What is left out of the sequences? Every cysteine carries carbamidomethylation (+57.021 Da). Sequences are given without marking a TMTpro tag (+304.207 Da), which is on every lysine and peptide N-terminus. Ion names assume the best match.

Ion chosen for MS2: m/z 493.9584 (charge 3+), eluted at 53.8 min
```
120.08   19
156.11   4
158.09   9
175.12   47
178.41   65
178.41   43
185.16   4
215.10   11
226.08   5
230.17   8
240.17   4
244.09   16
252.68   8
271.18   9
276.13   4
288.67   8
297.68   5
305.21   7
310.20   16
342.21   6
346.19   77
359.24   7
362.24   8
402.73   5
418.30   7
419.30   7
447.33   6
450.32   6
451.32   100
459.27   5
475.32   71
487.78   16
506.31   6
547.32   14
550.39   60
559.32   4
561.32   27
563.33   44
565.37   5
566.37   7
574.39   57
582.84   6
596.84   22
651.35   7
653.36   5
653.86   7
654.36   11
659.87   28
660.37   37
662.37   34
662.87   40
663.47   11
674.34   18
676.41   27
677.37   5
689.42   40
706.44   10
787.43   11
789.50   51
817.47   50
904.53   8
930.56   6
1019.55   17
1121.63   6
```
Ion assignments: 120.08 immonium F; 158.09 y1-NH3; 175.12 y1; 271.18 y2-NH3; 276.13 int GFA; 288.67 b2²⁺; 305.21 cleaved tag; 342.21 y3-NH3; 346.19 b3²⁺; 359.24 y3; 402.73 b4²⁺; 459.27 b5²⁺; 487.78 b6²⁺; 506.31 y4; 559.32 b2-NH3; 561.32 b7²⁺; 563.33 y5; 596.84 b8²⁺; 674.34 b3-NH3; 676.41 y6; 787.43 b4-NH3; 789.50 y7; 904.53 y8; 1019.55 y9; 1121.63 b7
Best match: RDDLLGFALR [confident, 99%]
Molecular formula: C60[13C]7H111N17[15N]2O18
Theoretical neutral mass: 1478.8530 Da
Share of listed intensity explained: 35%
Protein: Phosphoserine aminotransferase (PSAT1, Q9Y617)
Residues: 213-222
Precursor neutral mass: 1478.853 Da
Order not fixed by the main ion series: none

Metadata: The biological material was derived from Homo sapiens. Sample conditions: strain: HCT116; material: cell lysate; extract: soluble fraction after 48-58 °C heat gradient; multiplexed treatments: water control, O-acetyl-ADP-ribose, ADP-ribose, nicotinamide, NAD, AMP (1 mM each). The protease here was trypsin. Measured on Orbitrap Fusion Lumos (HCD).